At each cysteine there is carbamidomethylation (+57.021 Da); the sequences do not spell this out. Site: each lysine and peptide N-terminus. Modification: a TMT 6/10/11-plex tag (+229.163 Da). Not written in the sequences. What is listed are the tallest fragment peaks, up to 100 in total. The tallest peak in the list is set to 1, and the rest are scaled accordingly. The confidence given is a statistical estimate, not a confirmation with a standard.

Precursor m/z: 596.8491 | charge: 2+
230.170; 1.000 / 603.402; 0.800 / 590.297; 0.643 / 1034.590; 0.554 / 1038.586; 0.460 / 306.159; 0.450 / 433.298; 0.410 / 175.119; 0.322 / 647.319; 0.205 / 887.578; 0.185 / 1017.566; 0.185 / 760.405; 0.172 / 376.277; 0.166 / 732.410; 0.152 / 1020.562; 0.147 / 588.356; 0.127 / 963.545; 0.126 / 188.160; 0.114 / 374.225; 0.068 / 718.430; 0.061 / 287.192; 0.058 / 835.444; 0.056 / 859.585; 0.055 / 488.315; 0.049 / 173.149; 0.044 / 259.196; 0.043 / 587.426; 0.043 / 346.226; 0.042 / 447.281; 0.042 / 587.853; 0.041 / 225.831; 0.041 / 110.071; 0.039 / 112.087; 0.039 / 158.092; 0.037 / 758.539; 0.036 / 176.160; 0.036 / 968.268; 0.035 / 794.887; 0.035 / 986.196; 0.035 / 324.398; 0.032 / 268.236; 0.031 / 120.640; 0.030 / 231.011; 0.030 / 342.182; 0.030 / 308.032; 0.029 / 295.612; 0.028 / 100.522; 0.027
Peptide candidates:
* GSTDGIGK (prob. 0.99)
Mods: only the fixed ones
Molecular formula: C45[13C]8H91N11[15N]2O17
Calculated monoisotopic mass: 1191.6865 Da
Bonds covered: 7 of 7
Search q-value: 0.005
Neutral mass: 1191.684 Da
Cleavage: one end was not made by the enzyme
Order taken from the database: none
Peak assignments: y1 = 376.277; y2 = 433.298; y4 = 603.402; y5 = 718.430; b1 = 287.192; b2 = 374.225; b4 = 590.297; b5 = 647.319; b6 = 760.405; a1 = 259.196; a2 = 346.226; a3 = 447.281; a6 = 732.410; whole tag = 230.170

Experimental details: Organism(s): Homo sapiens. Experimental condition: material: lysate mix of HEK293, K-562, HepG2 cells and placenta; method: kinobeads pull-down, TMT labelled. For digestion, trypsin was used.